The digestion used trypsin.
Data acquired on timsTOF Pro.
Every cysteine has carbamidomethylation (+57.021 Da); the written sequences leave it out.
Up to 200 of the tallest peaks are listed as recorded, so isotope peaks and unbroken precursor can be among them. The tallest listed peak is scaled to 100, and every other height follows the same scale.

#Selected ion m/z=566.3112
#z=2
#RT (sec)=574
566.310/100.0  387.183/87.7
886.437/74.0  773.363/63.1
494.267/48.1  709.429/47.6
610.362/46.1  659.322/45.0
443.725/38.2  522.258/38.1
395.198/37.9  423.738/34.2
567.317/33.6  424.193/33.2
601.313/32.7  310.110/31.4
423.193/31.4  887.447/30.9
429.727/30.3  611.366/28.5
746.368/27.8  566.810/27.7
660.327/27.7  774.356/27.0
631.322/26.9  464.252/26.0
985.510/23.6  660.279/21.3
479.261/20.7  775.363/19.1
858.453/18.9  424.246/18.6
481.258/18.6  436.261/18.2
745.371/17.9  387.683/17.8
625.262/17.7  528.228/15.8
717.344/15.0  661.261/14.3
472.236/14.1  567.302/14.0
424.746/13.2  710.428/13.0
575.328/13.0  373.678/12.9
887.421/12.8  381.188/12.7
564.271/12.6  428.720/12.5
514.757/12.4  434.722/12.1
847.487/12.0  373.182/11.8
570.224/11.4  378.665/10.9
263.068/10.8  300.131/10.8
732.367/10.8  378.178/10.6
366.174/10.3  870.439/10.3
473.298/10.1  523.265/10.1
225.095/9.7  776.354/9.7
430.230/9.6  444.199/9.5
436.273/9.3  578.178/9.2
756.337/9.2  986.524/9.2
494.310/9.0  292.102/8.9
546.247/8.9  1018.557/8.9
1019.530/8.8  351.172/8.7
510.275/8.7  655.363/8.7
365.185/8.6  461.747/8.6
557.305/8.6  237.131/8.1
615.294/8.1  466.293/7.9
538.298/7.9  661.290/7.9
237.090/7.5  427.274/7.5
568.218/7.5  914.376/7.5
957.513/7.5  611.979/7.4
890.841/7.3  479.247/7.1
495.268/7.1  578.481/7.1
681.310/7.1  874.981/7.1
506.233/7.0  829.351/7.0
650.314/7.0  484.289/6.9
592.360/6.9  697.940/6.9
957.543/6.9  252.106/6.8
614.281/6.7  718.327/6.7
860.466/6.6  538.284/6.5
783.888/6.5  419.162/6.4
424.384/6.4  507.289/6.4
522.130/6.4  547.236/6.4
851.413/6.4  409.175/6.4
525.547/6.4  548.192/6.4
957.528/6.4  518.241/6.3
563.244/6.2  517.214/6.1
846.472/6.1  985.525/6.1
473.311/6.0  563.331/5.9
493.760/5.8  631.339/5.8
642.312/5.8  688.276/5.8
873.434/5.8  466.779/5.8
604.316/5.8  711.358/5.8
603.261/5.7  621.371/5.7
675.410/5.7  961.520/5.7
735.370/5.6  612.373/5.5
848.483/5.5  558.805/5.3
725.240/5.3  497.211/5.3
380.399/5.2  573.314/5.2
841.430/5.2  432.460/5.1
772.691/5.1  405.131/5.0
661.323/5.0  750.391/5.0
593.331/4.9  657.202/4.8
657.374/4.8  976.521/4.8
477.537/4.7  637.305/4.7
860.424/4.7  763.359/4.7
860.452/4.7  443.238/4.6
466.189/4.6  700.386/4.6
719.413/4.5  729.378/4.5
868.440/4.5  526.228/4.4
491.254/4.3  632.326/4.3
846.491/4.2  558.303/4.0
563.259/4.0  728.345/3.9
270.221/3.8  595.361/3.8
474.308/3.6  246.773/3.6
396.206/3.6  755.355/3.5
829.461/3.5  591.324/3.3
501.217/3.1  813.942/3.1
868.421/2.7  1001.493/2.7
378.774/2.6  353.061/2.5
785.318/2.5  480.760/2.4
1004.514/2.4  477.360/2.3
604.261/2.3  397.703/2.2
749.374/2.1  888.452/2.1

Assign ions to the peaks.
y4+ 473.298, y5+ +H 610.362, y6+ +V 709.429, y7+ +H 846.491, y7++ 423.738, y8+ +D 961.520, y8++ 481.258, b4+ 423.193, b5+ +V 522.258, b6+ +H 659.322, b7+ +N 773.363, b7++ 387.183, b8+ +L 886.437, b8++ 443.725, b9+ +V 985.510, y5-NH3+ 593.331, y7-NH3+ 829.461, y9-NH3+ 1001.493, b7-H2O+ 755.355, b7-NH3+ 756.337, b7-H2O++ 378.178, b7-NH3++ 378.665, b8-H2O+ 868.440, b8-H2O++ 434.722, a4+ 395.198, a5+ 494.267, a6+ 631.322, a8+ 858.453, a9+ 957.513, precursor-H2O++ 557.305, precursor++ 566.310, GDH internal 310.110, VHN internal 351.172, GDHV internal 409.175, b7++ 13C 387.683, a5+ 13C 495.268, b5+ 13C 523.265, precursor++ 13C 566.810, precursor++ 13C2 567.317, y5+ 13C 611.366, y5+ 13C2 612.373, a6+ 13C 632.326, b6+ 13C 660.327, y6+ 13C 710.428, b8+ 13C 887.447, b8+ 13C2 888.452

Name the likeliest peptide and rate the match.
LGDHVHNLVK
Match probability: 99%

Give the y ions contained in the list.
y4, y5, y6, y7 and y8.

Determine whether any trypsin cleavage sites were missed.
Missed sites: 0.

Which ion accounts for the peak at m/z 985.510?
At m/z 985.510: b9+, corresponding to the first 9 residues (LGDHVHNLV), charge 1+.

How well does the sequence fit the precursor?
The calculated m/z comes out at 566.3171, for an error of -10.4 ppm.